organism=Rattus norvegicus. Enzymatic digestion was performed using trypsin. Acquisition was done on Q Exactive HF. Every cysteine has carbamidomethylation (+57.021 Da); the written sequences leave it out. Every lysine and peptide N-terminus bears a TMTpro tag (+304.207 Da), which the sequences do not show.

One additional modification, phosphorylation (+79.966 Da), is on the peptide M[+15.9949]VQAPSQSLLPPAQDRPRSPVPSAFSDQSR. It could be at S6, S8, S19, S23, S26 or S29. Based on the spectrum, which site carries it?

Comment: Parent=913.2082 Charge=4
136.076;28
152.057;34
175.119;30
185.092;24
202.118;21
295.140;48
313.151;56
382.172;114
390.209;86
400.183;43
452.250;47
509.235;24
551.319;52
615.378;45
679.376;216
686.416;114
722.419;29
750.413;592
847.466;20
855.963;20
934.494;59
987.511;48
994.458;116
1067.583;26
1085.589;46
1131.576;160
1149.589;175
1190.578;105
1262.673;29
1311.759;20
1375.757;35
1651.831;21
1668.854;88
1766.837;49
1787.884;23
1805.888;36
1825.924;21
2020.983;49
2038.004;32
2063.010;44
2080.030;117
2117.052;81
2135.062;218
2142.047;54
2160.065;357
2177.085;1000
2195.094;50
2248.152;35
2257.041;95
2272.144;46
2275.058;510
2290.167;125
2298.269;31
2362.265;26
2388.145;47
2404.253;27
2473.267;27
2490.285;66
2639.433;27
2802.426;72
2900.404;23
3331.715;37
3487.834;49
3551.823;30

The answer is S19, corresponding to M[+15.9949]VQAPSQSLLPPAQDRPRS[+79.9663]PVPSAFSDQSR. With the modification on S19 there is a fit to y9 at 994.458 and y11 at 1190.578; with it on S23 there is not. ion(s): y9 at 994.458 and y11 at 1190.578 | fits: S19 | does not fit: S26. Ion(s) y3 at 390.209, y9 at 994.458 and y11 at 1190.578: match for S19, no match for S29.

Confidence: high, 99%
Assignments: {"y1": 175.119, "int PS": 185.092, "int PSQ-H2O": 295.140, "int PSQ": 313.151, "y3": 390.209, "int PSQS": 400.183, "b1": 452.250, "int PPAQD": 509.235, "b2": 551.319, "b3-CH4SO": 615.378, "b3": 679.376, "b4-CH4SO": 686.416, "a4": 722.419, "b4": 750.413, "b5": 847.466, "b6": 934.494, "y9": 994.458, "b8-CH4SO": 1085.589, "b8-H2O": 1131.576, "b8": 1149.589, "y11": 1190.578, "b9": 1262.673, "b10-CH4SO": 1311.759, "b10": 1375.757, "y15-H3PO4": 1668.854, "y15": 1766.837, "y19-H3PO4": 2080.030, "y20-H3PO4": 2177.085, "y20-H2O": 2257.041, "y20": 2275.058, "y21-H3PO4": 2290.167, "b19-H3PO4": 2362.265, "y21": 2388.145, "y23-H3PO4": 2490.285, "y26-H3PO4": 2802.426, "y26": 2900.404}